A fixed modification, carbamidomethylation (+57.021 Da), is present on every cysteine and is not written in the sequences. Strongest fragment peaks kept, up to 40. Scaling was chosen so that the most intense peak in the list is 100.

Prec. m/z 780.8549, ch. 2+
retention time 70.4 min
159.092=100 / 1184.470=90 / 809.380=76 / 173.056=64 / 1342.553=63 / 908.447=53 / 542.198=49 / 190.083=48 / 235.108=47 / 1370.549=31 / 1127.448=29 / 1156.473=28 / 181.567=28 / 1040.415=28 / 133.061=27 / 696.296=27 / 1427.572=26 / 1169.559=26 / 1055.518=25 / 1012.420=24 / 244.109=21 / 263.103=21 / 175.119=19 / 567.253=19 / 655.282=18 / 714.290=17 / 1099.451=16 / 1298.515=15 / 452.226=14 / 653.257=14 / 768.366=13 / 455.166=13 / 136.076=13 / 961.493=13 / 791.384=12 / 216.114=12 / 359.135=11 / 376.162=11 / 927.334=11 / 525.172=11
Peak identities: 136.076 is imm Y, 175.119 is y1, 235.108 is a2, 263.103 is b2, 452.226 is y3, 567.253 is y4, 653.257 is b5, 696.296 is y5, 809.380 is y6, 908.447 is y7, 1055.518 is y8, 1169.559 is y9
Best match: DFENFVLEDYNR
Conf.: 99%
Other contenders: nothing close
Mods: none; Elemental formula: C70H97N17O24; Calculated mass: 1559.6892 Da; Precursor error: +3.8 ppm; Bond coverage: 9 of 11; Protein: Ubiquitin carboxyl-terminal hydrolase 12 (UBP12, P39538); Species: Saccharomyces cerevisiae; Order taken from the database: D1-F2, Y10-N11

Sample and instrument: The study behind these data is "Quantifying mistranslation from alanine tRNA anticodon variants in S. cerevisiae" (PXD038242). The origin of the sample is Saccharomyces cerevisiae. Recorded for this sample: material: cells; medium: medium lacking leucine and uracil. The protein sample was treated with trypsin for digestion. Fragmentation by HCD; spectra measured on Orbitrap Eclipse.